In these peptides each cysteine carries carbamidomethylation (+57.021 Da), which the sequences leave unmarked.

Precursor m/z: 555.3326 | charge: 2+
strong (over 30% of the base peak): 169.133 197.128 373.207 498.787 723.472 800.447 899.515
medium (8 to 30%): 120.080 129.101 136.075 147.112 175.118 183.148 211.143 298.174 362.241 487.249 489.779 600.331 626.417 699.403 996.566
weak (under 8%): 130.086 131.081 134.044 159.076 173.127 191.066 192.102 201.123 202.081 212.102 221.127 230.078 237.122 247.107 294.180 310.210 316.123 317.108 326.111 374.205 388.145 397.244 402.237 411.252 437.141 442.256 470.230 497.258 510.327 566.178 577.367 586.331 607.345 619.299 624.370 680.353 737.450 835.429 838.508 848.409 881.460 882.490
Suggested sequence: IPVTVINPEK (0.99)
Modified residues: none; Elemental formula: C51H88N12O15; Monoisotopic mass: 1108.6492 Da; Bonds covered: 8 of 9; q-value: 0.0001; Protein: Tripeptidyl-peptidase 2 (tpp-2, Q09541); Precursor neutral mass: 1108.651 Da
Peaks accounted for:
| m/z | ion |
|---|---|
| 129.101 | y1-H2O+ |
| 130.086 | y1-NH3+ |
| 147.112 | y1+ |
| 169.133 | int PV-CO |
| 173.127 | int VT-CO |
| 183.148 | a2+ |
| 197.128 | int PV |
| 201.123 | int VT |
| 211.143 | b2+ |
| 212.102 | int NP |
| 298.174 | int PVT |
| 310.210 | b3+ |
| 373.207 | y3+ |
| 397.244 | int PVTV |
| 487.249 | y4+ |
| 489.779 | y9-H2O++ |
| 498.787 | y9++ |
| 510.327 | b5+ |
| 600.331 | y5+ |
| 624.370 | int PVTVIN |
| 699.403 | y6+ |
| 737.450 | b7+ |
| 800.447 | y7+ |
| 882.490 | y8-NH3+ |
| 899.515 | y8+ |
| 996.566 | y9+ |

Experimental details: This sample is of Caenorhabditis elegans origin. Conditions of this sample: material: embryos; treatment: heat stress (26 °C); extract: GFP-Trap immunoprecipitation. The digest was prepared with trypsin. These are HCD spectra acquired on Orbitrap Exploris 480.